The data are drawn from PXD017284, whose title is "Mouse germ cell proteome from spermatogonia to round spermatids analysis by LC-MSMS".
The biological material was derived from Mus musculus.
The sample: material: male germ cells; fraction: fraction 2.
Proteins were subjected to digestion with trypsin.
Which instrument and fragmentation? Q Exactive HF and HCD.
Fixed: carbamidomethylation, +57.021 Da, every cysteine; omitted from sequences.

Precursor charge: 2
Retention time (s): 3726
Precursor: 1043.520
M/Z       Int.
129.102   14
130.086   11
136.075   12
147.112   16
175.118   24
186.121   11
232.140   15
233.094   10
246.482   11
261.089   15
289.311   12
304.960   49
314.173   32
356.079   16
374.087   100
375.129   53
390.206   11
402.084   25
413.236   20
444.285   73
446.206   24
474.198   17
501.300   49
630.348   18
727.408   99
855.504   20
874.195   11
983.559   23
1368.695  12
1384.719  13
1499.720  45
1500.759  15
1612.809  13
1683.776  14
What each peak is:
ion	m/z
y1	175.118
y2	232.140
a2	233.094
b2	261.089
b3	375.129
y4	444.285
a4	446.206
b4	474.198
y6	630.348
y7	727.408
y8	855.504
y9	983.559
y12	1384.719
y14	1612.809
Best hit: MENVIDQCLQKPADVIGR
Confidence: near certain
Other candidates: none in contention
Elemental formula: C87H148N26O29S2
Share of listed intensity explained: 46%
Bond coverage: 11 of 17
Source protein: Anaphase-promoting complex subunit 4 (Anapc4, Q91W96)
Measured neutral mass: 2085.025 Da